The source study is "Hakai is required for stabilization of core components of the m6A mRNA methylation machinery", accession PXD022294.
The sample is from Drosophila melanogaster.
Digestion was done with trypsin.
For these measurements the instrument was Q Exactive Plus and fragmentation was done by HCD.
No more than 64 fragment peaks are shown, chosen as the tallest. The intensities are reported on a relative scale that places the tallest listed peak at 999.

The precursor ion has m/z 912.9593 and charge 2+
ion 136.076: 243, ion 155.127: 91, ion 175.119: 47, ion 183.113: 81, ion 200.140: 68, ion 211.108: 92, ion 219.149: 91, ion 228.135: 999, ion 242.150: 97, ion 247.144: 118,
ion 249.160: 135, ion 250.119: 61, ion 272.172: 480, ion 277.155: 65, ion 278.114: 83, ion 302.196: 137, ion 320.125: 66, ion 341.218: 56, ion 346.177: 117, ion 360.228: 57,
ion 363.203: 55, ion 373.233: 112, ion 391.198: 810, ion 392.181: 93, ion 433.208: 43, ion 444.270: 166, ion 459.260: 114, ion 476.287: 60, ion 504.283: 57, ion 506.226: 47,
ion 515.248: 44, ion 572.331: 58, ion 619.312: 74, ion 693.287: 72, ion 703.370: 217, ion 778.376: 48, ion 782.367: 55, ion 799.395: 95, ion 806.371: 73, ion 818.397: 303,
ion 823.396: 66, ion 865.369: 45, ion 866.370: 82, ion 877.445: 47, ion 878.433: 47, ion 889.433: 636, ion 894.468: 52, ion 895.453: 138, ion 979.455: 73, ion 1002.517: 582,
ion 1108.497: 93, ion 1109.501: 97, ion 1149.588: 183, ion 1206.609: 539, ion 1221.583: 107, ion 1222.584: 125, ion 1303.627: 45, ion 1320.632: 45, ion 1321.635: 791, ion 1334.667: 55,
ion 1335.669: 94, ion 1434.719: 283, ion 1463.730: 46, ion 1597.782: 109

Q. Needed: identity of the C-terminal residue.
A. Lysine, i.e. K.

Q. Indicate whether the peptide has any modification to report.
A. Yes, the following: a heavy SILAC label on K16.

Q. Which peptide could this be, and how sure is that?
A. LNYLDGFLADMQAAFK[+8.0142] [firm, 99%]

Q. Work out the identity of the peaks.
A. 136.076 is Imm-Y, 155.127 is y1, 200.140 is a2, 211.108 is b2-NH3, 228.135 is b2, 249.160 is internal YL-CO, 250.119 is internal NY-CO, 277.155 is internal YL, 278.114 is internal NY, 302.196 is y2, 320.125 is internal DGF, 363.203 is a3, 373.233 is y3, 391.198 is b3, 392.181 is internal YLD, 433.208 is internal LDGF, 444.270 is y4, 476.287 is a4, 504.283 is b4, 506.226 is internal NYLD, 572.331 is y5, 619.312 is b5, 703.370 is y6, 799.395 is y14++, 806.371 is b7-NH3, 818.397 is y7, 823.396 is b7, 889.433 is y8, 1002.517 is y9, 1149.588 is y10, 1206.609 is y11, 1303.627 is y12-H2O, 1321.635 is y12, 1434.719 is y13, 1597.782 is y14

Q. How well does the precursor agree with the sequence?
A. Calculation gives m/z 912.9577, hence an error of +1.8 ppm.

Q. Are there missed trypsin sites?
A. Zero missed sites.